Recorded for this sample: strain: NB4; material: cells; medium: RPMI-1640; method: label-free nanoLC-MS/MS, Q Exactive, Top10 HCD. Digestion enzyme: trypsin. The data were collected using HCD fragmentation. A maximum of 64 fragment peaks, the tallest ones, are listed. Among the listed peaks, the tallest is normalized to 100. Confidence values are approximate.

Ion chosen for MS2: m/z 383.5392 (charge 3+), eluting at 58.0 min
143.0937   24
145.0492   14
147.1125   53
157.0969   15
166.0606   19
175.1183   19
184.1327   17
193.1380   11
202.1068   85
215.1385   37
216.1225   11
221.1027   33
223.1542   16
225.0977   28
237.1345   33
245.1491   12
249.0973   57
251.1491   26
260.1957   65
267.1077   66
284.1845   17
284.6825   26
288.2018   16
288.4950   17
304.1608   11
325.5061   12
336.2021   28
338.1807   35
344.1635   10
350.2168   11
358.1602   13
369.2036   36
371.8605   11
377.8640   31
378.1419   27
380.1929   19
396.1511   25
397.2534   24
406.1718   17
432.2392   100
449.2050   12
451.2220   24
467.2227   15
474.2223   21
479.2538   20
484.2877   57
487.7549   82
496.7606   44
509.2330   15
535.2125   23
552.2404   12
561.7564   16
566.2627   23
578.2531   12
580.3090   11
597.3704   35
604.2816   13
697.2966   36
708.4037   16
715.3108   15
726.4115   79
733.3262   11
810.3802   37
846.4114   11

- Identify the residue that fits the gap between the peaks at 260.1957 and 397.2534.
  The two peaks differ by 137.0577; this matches histidine (H), residue mass 137.0589.

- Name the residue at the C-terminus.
  It is lysine (K).

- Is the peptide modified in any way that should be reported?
  Yes, as follows: carbamylation on the N-terminus.

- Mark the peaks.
  y7²⁺: 432.2392
y8-H2O²⁺: 487.7549
y6: 726.4115
y2: 260.1957
y4: 484.2877
y1: 147.1125
y8²⁺: 496.7606
y5: 597.3704
int(ISH): 338.1807
parent-NH3³⁺: 377.8640
int(EHE-H2O): 378.1419
int(EHE): 396.1511
y3: 397.2534
int(HEI): 380.1929
y7³⁺: 288.4950
y6-H2O: 708.4037
b1: 157.0969
int(HEIS): 467.2227
int(EHEI): 509.2330
b4: 552.2404

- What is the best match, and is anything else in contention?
  [+43.0058]-LEHEISHLK
Confidence: high